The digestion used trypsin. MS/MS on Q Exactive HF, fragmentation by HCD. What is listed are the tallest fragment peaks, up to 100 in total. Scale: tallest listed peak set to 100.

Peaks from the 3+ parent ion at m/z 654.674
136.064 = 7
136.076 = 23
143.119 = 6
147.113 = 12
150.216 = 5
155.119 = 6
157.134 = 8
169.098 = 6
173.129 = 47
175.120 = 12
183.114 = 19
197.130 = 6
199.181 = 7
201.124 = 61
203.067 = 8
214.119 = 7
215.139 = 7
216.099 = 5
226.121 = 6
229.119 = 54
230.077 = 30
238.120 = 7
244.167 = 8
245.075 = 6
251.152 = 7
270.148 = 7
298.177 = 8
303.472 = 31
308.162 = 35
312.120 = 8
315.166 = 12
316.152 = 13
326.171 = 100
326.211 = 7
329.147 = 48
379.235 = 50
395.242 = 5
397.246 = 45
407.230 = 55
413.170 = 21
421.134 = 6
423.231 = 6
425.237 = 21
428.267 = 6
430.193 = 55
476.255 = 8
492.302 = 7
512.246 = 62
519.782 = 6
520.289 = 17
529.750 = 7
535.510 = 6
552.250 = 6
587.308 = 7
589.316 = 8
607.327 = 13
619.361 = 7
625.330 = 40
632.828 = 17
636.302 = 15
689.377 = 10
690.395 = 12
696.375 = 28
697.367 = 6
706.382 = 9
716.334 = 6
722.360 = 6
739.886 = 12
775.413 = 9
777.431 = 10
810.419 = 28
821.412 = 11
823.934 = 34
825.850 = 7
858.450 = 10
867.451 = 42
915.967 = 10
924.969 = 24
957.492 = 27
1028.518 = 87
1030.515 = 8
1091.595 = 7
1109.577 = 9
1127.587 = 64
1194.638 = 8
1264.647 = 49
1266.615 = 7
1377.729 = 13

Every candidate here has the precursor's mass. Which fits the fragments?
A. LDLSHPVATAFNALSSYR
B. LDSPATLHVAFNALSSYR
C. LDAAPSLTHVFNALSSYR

Choice B, LDSPATLHVAFNALSSYR. Matches among the b and y ions: 10 for A, 19 for B and 9 for C.

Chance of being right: 0.99
Peaks accounted for:
136.076	immonium Y
169.098	PA internal
175.120	y1+
197.130	TL-H2O internal
201.124	a2+
203.067	DS internal
215.139	TL internal
229.119	b2+
251.152	LH internal
270.148	PAT internal
316.152	b3+
512.246	y4+
520.289	PATLH internal
607.327	y5-H2O+
619.361	PATLHV internal
625.330	y5+
632.828	y11++
689.377	y12++
696.375	y6+
739.886	y13++
775.413	y14++
810.419	y7+
823.934	y15++
858.450	y16-H2O++
867.451	y16++
915.967	y17-H2O++
924.969	y17++
957.492	y8+
1028.518	y9+
1109.577	y10-H2O+
1127.587	y10+
1264.647	y11+
1377.729	y12+